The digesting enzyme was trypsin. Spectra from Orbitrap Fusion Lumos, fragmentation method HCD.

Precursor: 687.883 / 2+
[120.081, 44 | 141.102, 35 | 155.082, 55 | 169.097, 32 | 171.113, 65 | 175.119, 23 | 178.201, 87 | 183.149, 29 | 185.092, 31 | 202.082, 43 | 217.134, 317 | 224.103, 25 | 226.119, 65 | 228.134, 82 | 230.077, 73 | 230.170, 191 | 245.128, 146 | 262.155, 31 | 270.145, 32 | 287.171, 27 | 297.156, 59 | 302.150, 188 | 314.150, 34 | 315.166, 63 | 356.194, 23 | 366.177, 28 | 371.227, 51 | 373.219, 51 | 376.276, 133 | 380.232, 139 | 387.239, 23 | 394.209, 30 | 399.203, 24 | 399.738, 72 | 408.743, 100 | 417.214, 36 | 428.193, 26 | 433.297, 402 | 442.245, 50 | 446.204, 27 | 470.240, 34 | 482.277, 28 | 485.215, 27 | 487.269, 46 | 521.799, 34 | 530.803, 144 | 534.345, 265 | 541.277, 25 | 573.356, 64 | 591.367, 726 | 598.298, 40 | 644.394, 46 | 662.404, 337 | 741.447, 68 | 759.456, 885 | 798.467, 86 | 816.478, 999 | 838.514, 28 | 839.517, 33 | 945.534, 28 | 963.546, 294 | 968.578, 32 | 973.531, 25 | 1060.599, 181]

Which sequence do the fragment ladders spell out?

The neutral mass is 1373.751 Da for the 2+ precursor at m/z 687.883.

y series read C-terminus first; origin at water plus a proton (19.018):
y1 376.276: +357.258 = K(+229.16)
y2 433.297: +57.021 = G
y3 534.345: +101.048 = T
y4 591.367: +57.022 = G
y5 662.404: +71.037 = A
y6 759.456: +97.052 = P
y7 816.478: +57.022 = G
y8 963.546: +147.068 = F
y9 1060.599: +97.053 = P
MH+ exceeds the last y ion by 314.16, corresponding to an unassigned stretch

b ladder from the N-terminus, baseline proton = 1.007:
b2 171.113: +170.106 = tentatively A + V, or G + L/I, order unknown
b3 228.134: +57.021 = G
b4 315.166: +87.032 = S

That gives [170.106 Da]GSPFGPAGTGK[+229.1629]; these steps do not settle the rest.

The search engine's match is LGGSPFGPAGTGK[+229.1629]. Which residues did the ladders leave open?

170.106 = LG (calculated 170.106)
Total: 1373.751 Da calculated, 1373.751 Da from the precursor.

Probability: 0.99
Ion assignments: 376.276 -> y1, 433.297 -> y2, 534.345 -> y3, 591.367 -> y4, 662.404 -> y5, 759.456 -> y6, 380.232 -> y6²⁺, 816.478 -> y7, 408.743 -> y7²⁺, 963.546 -> y8, 482.277 -> y8²⁺, 1060.599 -> y9, 530.803 -> y9²⁺, 171.113 -> b2, 228.134 -> b3, 315.166 -> b4, 573.356 -> y4-H2O, 644.394 -> y5-H2O, 741.447 -> y6-H2O, 371.227 -> y6-H2O²⁺, 798.467 -> y7-H2O, 399.738 -> y7-H2O²⁺, 945.534 -> y8-H2O, 521.799 -> y9-H2O²⁺, 297.156 -> b4-H2O, 394.209 -> b5-H2O, 541.277 -> b6-H2O, 598.298 -> b7-H2O, 287.171 -> a4, 141.102 -> internal PA-CO, 155.082 -> internal GP, 169.097 -> internal PA, 185.092 -> internal SP, 202.082 -> internal GGS, 217.134 -> internal PF-CO, 226.119 -> internal GPA, 245.128 -> internal PF, 302.150 -> internal PFG, 399.203 -> internal PFGP, 470.240 -> internal PFGPA, 120.081 -> imm. F, 230.170 -> intact tag